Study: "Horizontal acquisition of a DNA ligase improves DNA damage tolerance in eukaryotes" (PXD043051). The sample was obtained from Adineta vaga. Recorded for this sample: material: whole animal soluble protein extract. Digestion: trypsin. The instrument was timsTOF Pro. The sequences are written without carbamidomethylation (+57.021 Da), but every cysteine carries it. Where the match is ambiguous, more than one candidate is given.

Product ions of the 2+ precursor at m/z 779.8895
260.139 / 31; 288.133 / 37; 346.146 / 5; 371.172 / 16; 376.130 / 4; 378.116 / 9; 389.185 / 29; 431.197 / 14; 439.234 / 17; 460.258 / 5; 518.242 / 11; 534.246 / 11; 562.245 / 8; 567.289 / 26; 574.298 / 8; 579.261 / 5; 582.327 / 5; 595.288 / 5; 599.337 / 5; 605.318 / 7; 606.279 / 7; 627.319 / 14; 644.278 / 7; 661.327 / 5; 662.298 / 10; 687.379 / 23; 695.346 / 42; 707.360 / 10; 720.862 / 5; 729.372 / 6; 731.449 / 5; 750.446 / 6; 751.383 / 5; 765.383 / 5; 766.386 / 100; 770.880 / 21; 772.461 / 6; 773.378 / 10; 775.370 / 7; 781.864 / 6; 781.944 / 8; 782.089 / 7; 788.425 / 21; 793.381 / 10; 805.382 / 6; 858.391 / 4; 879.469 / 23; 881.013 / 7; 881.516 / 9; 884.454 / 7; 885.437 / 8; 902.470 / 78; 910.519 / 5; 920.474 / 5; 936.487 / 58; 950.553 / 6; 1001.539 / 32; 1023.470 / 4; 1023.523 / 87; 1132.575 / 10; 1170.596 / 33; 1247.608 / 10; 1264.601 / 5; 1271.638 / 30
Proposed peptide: TWTFSGIAQQYTR
Est. probability: 99%
Elemental formula: C71H103N19O21
Calculated monoisotopic mass: 1557.7576 Da
Error: +4.4 ppm
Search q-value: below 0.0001
Observed mass: 1557.764 Da
Explained peaks:
- y6, 766.386
- y9, 1023.523
- y8, 936.487
- y5, 695.346
- b2, 288.133
- y10, 1170.596
- a2, 260.139
- y11, 1271.638
- b3, 389.185
- y4, 567.289
- y7, 879.469
- p-H2O++, 770.880
- y3, 439.234
- b3-H2O, 371.172
- y11-H2O++, 627.319
- b4-H2O, 518.242
- b7, 793.381
- b6-H2O, 662.298
- b7-H2O, 775.370
- y12++, 729.372
- y12-NH3++, 720.862